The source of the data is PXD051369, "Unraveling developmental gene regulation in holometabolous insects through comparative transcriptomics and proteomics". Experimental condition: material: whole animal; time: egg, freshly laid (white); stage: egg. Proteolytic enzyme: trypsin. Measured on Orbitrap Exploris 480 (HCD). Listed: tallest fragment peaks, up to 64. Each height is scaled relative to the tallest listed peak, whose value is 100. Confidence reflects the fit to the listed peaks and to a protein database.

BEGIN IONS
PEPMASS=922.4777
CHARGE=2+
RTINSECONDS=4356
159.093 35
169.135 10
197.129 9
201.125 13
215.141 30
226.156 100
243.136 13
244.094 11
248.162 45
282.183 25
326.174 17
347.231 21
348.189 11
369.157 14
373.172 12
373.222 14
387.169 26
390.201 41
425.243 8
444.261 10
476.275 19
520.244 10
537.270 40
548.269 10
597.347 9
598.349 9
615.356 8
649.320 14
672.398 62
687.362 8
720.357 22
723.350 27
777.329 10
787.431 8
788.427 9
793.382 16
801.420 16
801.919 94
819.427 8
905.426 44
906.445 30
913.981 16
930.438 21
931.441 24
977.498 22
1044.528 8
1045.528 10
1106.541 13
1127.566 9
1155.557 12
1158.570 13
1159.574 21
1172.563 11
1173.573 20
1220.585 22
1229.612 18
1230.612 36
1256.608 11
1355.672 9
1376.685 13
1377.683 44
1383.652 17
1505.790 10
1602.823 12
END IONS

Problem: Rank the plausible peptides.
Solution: ELPKFANEQDPVEVTK, near certain, 99%

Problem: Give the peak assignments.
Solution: 672.398 is y6; 248.162 is y2; 215.141 is a2; 347.231 is y3; 476.275 is y4; 1229.612 is y11; 326.174 is int(PVE); 801.420 is y14^2; 1376.685 is y12; 243.136 is b2; 1158.570 is y10; 1172.563 is b10; 1045.528 is y9 M+1; 444.261 is int(PKFA); 597.347 is b5-H2O; 1044.528 is y9; 787.431 is y7; 425.243 is int(PVEV); 615.356 is b5
Further peaks fit a co-eluting peptide: ISVYYNEASVATAESGGK/2 at m/z 923.45, with 201.125 is b2; 348.189 is y4; 548.269 is y6; 649.320 is y7; 720.357 is y8; 819.427 is y9; 977.498 is y11; 1106.541 is y12; 1220.585 is y13; 1383.652 is y14